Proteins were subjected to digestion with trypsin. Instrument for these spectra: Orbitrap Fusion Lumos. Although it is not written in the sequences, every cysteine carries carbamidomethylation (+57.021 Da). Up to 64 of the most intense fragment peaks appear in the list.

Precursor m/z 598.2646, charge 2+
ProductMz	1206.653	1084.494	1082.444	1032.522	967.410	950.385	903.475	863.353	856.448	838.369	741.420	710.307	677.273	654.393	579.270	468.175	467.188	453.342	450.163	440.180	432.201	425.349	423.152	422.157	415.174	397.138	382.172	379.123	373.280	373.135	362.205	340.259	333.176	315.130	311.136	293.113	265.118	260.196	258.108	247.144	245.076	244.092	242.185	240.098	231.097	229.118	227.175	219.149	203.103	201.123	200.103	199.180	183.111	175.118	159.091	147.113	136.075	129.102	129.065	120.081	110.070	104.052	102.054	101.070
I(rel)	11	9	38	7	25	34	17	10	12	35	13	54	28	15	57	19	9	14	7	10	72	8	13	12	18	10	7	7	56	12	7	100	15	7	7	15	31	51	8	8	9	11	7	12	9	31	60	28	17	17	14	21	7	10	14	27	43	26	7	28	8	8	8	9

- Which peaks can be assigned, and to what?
  m/z 101.07: Imm-Q
m/z 102.05: Imm-E
m/z 104.05: Imm-M
m/z 120.08: Imm-F
m/z 175.12: y_1
m/z 201.12: a_2
m/z 229.12: b_2
m/z 373.14: internal-DEQ
m/z 415.17: y_3-NH3
m/z 432.20: y_3
m/z 579.27: y_4
m/z 710.31: y_5
m/z 838.37: y_6
m/z 950.39: y_7-NH3
m/z 967.41: y_7
m/z 1082.44: y_8

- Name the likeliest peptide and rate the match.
  IDEQMFPCR (0.99)

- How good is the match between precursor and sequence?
  Calculated m/z: 598.2654; error: -1.3 ppm.

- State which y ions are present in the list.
  y1, y3, y4, y5, y6, y7 and y8.

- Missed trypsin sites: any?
  None present.

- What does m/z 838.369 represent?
  m/z: 838.369 | Ion: y_6 | Description: the last 6 residues (QMFPCR), charge 1+